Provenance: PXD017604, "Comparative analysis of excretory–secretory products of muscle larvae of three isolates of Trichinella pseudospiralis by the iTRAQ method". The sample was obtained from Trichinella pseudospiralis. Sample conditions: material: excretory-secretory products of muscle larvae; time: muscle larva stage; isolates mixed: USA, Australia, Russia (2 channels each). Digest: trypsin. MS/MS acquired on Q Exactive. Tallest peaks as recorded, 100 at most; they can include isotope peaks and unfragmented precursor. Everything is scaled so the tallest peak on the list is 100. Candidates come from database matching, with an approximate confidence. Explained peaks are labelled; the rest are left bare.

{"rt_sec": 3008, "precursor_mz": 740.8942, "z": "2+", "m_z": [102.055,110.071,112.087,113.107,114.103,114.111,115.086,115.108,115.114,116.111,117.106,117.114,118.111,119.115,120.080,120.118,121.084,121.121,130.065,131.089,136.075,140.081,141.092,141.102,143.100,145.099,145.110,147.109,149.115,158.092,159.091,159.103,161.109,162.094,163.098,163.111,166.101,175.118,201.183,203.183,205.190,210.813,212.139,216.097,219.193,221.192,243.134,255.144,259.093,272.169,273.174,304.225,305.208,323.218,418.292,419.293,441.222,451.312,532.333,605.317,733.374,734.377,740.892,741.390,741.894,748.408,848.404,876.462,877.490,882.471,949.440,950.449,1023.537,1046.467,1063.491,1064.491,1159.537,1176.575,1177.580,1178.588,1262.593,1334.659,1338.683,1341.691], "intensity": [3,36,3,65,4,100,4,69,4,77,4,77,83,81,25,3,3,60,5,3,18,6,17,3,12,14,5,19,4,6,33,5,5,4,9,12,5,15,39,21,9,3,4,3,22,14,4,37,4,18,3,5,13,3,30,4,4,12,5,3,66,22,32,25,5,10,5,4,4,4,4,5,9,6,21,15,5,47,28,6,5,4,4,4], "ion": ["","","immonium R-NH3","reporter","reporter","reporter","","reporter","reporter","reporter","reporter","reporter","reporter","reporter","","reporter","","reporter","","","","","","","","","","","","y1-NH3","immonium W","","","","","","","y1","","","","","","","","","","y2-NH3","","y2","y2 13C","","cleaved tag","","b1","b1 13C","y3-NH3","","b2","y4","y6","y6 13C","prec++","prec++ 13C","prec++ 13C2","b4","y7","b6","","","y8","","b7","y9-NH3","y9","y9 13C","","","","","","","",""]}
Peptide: (+304.21)-LNTDGAFWPR 0.99
Molecular formula: C61[13C]7H101N18[15N]O18
Theoretical neutral mass: 1479.7777 Da
Intensity explained: 69%
Protein: Prostaglandin E synthase 3 (Ptges3, A0A0V1ES01)
Species: Trichinella pseudospiralis
Precursor neutral mass: 1479.774 Da
Stretches of unproven order: G5-A6